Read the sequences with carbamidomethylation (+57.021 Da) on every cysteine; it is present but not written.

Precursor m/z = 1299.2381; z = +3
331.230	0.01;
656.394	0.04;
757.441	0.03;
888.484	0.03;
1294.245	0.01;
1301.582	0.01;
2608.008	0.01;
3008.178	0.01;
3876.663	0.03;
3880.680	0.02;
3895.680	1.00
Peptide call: IDEPNTPYHNMIGDDEDAYSDSEGNEVMTPDILAK (prob. 0.60)
Measured neutral mass: 3894.692 Da
Marked peaks: 656.394 (y6), 888.484 (y8), 757.441 (y7), 331.230 (y3), 3008.178 (b27)

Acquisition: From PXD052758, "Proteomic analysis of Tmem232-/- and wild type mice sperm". The specimen is from Mus musculus. Sample details: material: sperm from caudal epididymis; time: 8 weeks old; multiplexed genotypes: Tmem232 knockout and wild type. Proteins were subjected to digestion with trypsin. Acquisition was done on timsTOF Pro. Fragment m/z values are singly charged equivalents where a charge could be assigned, and as recorded otherwise.